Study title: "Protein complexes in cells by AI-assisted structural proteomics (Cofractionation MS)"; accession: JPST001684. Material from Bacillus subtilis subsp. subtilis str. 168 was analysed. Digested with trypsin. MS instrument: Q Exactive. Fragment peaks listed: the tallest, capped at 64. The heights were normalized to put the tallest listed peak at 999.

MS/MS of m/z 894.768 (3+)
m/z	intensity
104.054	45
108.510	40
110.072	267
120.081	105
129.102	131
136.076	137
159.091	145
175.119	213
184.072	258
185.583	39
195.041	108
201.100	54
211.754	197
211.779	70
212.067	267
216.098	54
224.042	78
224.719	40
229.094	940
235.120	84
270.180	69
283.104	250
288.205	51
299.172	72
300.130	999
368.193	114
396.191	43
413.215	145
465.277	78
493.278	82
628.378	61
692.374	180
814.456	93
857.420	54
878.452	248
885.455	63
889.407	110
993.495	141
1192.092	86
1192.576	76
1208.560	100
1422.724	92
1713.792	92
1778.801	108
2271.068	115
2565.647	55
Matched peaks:
- 175.119: y1
- 288.205: y2
- 692.374: y6
- 878.452: y7
- 993.495: y8
- 1208.560: y10
- 889.407: y17++
- 1192.092: y22++
- 229.094: b2
- 300.130: b3
- 413.215: b4
- 628.378: y6-CH4SO
- 814.456: y7-CH4SO
- 857.420: y17-CH4SO++
- 212.067: b2-NH3
- 283.104: b3-NH3
- 396.191: b4-NH3
- 201.100: a2
- 216.098: internal SQ
- 235.120: internal HP
- 299.172: internal NAI
- 493.278: internal LELH
- 104.054: M immonium
- 110.072: H immonium
- 159.091: W immonium
Best match: NNAILELHPGAGGTESQDWGSM(+15.99)LLR
Certainty: 90%
PTMs: oxidation on M22
Bonds covered: 10 of 24
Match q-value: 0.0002
Organism: Bacillus subtilis